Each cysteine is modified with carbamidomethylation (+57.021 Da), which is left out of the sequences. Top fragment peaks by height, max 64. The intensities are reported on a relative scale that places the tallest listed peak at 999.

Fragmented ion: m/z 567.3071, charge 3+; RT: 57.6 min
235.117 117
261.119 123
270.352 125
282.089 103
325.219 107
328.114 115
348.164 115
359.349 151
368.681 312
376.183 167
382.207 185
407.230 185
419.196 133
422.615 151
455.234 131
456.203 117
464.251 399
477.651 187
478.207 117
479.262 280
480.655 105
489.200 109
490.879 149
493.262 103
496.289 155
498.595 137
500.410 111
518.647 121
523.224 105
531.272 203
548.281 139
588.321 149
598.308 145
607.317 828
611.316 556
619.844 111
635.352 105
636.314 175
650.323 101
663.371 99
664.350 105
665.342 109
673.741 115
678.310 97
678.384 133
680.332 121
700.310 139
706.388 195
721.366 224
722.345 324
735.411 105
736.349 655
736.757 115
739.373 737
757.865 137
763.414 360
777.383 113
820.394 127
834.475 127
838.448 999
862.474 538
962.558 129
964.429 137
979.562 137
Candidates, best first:
* LLHDQVGVVQFGPYK (almost certain)
Mods: none
Elemental formula: C80H122N20O21
Theoretical neutral mass: 1698.9093 Da
Mass error: -5.8 ppm
Matched intensity: 44%
Cleavages seen: 9 of 14
Precursor neutral mass: 1698.899 Da
Order not fixed by the main ion series: L1-D4, P13-K15
Annotated peaks:
mz,ion
382.207,b7++
407.230,y3
464.251,y4
479.262,b4
607.317,b5
611.316,y5
706.388,b6
722.345,y6-NH3
735.411,a7
739.373,y6
763.414,b7
838.448,y7
862.474,b8

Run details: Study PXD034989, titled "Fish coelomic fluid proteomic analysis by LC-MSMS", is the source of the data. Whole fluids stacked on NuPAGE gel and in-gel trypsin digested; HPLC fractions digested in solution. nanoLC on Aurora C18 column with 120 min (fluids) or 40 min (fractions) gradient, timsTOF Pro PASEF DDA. Proteolysis was carried out with trypsin. Instrument for these spectra: timsTOF Pro.